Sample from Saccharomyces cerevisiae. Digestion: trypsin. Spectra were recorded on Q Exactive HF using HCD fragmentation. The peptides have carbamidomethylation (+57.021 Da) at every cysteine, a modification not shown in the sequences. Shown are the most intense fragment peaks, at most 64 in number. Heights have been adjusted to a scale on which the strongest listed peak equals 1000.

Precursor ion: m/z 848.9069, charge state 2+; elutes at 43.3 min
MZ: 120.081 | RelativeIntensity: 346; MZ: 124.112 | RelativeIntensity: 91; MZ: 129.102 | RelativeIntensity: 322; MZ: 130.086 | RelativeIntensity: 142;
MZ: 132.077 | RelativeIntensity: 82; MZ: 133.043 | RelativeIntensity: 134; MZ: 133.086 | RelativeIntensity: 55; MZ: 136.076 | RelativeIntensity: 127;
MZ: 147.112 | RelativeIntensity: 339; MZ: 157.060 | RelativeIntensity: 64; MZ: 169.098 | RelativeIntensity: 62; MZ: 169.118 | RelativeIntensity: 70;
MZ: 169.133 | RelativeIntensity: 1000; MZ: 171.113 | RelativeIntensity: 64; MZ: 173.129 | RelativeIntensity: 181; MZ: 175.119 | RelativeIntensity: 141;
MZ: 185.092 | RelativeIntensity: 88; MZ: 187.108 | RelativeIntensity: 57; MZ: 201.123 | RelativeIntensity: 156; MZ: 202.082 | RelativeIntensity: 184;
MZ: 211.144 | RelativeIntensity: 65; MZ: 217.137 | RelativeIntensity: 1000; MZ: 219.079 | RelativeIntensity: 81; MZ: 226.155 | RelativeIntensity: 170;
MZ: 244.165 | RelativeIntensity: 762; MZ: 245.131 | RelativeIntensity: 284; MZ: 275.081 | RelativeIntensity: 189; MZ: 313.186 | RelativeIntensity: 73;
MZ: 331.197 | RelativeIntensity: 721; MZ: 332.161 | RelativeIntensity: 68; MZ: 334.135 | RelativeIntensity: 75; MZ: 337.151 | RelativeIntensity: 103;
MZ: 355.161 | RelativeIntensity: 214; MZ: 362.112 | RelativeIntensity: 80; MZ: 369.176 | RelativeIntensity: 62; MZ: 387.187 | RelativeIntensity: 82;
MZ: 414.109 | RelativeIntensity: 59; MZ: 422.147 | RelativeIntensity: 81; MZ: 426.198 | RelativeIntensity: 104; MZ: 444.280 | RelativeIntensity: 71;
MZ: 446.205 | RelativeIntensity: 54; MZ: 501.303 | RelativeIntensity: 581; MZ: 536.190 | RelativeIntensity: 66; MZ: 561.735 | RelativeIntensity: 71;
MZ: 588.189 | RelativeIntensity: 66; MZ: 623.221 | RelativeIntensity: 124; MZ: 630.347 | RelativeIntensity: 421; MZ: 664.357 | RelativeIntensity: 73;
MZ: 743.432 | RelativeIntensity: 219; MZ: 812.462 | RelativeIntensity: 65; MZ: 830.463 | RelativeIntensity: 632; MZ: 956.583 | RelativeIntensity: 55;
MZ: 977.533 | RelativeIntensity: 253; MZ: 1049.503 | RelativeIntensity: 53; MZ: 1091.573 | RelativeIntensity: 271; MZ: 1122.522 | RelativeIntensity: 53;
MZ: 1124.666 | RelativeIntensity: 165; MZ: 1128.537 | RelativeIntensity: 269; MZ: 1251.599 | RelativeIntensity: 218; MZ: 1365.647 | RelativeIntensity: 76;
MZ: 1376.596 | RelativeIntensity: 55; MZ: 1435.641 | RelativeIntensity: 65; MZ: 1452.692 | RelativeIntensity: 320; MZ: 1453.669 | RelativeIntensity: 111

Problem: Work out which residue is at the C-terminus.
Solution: K (lysine).

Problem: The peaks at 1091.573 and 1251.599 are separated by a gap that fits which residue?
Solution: That is a gap of 160.026, so it matches cysteine (C) with carbamidomethylation (residue mass 160.031).

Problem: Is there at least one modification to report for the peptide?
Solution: None to report.

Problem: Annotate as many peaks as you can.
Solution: [(147.112, "y1"), (244.165, "y2"), (331.197, "y3"), (444.280, "y4"), (501.303, "y5"), (630.347, "y6"), (743.432, "y7"), (830.463, "y8"), (977.533, "y9"), (1091.573, "y10"), (1251.599, "y11"), (1365.647, "y12"), (1452.692, "y13"), (245.131, "b2"), (332.161, "b3"), (446.205, "b4"), (129.102, "y1-H2O"), (130.086, "y1-NH3"), (226.155, "y2-H2O"), (313.186, "y3-H2O"), (812.462, "y8-H2O"), (1435.641, "b13-H2O"), (217.137, "a2"), (171.113, "int GL"), (173.129, "int SI-CO"), (185.092, "int SP"), (201.123, "int SI"), (202.082, "int SN"), (219.079, "int MS"), (275.081, "int NC"), (362.112, "int SNC"), (387.187, "int SIEG"), (422.147, "int CNF"), (536.190, "int NCNF"), (120.081, "imm(F)"), (133.043, "imm(C(cam))")]

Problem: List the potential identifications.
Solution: IMSNCNFSIEGLSPK, 99%

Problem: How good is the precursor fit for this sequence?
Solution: Expected m/z 848.9053; deviation +1.9 ppm.

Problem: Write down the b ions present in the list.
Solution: b2, b3 and b4.

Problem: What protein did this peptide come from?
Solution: Cullin-8 (RTT101, P47050), residues 250 to 264.